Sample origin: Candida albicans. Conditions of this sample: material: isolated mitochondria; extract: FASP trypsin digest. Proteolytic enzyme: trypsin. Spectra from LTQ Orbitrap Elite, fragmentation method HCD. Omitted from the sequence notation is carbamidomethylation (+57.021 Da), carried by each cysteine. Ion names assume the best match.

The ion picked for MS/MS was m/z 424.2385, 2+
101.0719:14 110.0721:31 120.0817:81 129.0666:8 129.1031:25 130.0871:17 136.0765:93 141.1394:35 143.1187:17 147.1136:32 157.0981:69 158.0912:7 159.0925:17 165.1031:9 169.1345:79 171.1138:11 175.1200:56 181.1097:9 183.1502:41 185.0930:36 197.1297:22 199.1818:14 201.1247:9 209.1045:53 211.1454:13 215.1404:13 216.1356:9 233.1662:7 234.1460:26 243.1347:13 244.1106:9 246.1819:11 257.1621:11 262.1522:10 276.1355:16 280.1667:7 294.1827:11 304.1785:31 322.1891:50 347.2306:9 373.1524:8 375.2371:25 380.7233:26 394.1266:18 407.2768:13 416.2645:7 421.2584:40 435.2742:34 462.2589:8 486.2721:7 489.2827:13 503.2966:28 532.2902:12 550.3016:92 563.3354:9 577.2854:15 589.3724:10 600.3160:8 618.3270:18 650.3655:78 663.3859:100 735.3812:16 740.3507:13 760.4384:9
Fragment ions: 175.1200 y1 | 421.2584 y3 | 550.3016 y4 | 663.3859 y5 | 760.4384 y6 | 380.7233 y6++ | 185.0930 b2 | 158.0912 y1-NH3 | 257.1621 y2-NH3 | 532.2902 y4-H2O | 280.1667 b3-H2O | 157.0981 a2 | 120.0817 imm(F)
Interpretation: SPLEFVR (confidence 99%)
PTMs: none
Formula: C39H62N10O11
Theoretical neutral mass: 846.4600 Da
Error: +2.9 ppm
Intensity explained: 33%
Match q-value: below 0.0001
Protein match: ATP-binding cassette family ATPase (KRE30, Q5A2T2)
Protein positions: 475-481
Protein's organism: Candida albicans
Neutral mass: 846.462 Da
Order not shown by the fragments: F5-V6
Likely interfering peptide: HALIVYDDLSK (3+, m/z 425.23): 147.1136 y1 | 209.1045 b2 | 234.1460 y2 | 322.1891 b3 | 347.2306 y3 | 435.2742 b4 | 462.2589 y4 | 577.2854 y5 | 740.3507 y6